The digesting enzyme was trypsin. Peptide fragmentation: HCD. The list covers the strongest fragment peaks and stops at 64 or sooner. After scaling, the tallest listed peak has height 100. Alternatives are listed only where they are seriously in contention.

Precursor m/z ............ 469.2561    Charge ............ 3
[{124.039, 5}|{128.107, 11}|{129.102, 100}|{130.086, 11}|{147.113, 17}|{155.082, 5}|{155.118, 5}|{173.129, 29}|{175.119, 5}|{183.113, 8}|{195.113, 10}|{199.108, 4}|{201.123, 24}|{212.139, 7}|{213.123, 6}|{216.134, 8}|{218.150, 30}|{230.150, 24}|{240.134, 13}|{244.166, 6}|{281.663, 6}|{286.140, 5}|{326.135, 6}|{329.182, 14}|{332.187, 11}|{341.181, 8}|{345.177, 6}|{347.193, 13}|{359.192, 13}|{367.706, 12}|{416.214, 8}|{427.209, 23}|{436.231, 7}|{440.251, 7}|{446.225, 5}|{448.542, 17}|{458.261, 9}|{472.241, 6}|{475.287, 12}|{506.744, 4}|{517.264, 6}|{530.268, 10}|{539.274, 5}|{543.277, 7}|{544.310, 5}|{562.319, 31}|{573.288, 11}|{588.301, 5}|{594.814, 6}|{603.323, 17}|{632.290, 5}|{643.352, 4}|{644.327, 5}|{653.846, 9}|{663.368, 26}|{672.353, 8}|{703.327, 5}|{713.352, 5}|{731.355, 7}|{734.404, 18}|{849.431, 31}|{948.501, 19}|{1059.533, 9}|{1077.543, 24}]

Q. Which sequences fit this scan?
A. VTKEVDATSKEAK [99%]

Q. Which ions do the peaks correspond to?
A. 129.102 y1-H2O | 130.086 y1-NH3 | 147.113 y1 | 173.129 a2 | 183.113 b2-H2O | 201.123 b2 | 212.139 internal TK-H2O | 216.134 internal SK | 218.150 y2 | 230.150 internal TK | 281.663 y5^2+ | 286.140 internal VDA | 329.182 y3-H2O | 332.187 y6^2+ | 345.177 internal SKE | 347.193 y3 | 359.192 y7-NH3^2+ | 367.706 y7^2+ | 416.214 y8-H2O^2+ | 436.231 y12^3+ | 440.251 b4-H2O | 446.225 internal TSKE | 458.261 b4 | 472.241 internal KEVD | 475.287 y4 | 530.268 y10-H2O^2+ | 539.274 y10^2+ | 544.310 y5-H2O | 562.319 y5 | 594.814 b11^2+ | 603.323 y11^2+ | 653.846 y12^2+ | 663.368 y6 | 672.353 b6 | 734.404 y7 | 849.431 y8 | 948.501 y9 | 1059.533 y10-H2O | 1077.543 y10